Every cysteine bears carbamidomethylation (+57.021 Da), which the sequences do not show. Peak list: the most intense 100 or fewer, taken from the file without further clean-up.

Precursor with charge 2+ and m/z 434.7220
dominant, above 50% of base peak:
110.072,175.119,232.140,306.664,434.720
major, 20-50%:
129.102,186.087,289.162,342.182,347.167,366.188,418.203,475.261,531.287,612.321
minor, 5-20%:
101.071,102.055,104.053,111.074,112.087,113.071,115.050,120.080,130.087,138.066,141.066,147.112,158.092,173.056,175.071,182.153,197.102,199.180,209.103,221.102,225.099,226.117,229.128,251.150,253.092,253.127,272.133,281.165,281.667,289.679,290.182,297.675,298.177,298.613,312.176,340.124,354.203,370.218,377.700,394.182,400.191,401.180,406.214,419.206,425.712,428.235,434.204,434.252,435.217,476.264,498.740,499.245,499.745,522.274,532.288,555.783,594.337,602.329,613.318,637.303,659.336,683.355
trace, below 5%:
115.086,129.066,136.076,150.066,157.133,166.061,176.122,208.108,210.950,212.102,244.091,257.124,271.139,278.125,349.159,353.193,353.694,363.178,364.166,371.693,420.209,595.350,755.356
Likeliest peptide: GGAAHKDGR (99%)
Formula: C34H57N15O12
Mass error: -1.9 ppm
Matched intensity: 56%
Backbone bonds with an ion: 8 of 8
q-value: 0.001
Cleavage: one end was not made by the enzyme
Peaks accounted for: internal GA-CO (101.071), Imm-H (110.072), Imm-H isotope (111.074), Imm-R-NH3 (112.087), b_2 (115.050), internal GA (129.066), a_3 (158.092), internal DG (173.056), y_1 (175.119), y_1 isotope (176.122), b_3 (186.087), internal AH (209.103), y_4-H2O 2+ (229.128), y_2 (232.140), b_6-NH3 2+ (253.127), b_4 (257.124), y_5 2+ (306.664), y_6 2+ (342.182), y_3 (347.167), a_5 (366.188), y_7 2+ (377.700), b_5 (394.182), y_8 2+ (406.214), parent-H2O 2+ (425.712), parent 2+ (434.720), parent 2+ isotope (435.217), y_4 (475.261), y_4 isotope (476.264), b_6 (522.274), y_5 (612.321), y_5 isotope (613.318), b_7 (637.303), y_6 (683.355)

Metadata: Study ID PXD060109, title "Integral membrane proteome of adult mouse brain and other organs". The sample was taken from Mus musculus. The digest was prepared with trypsin.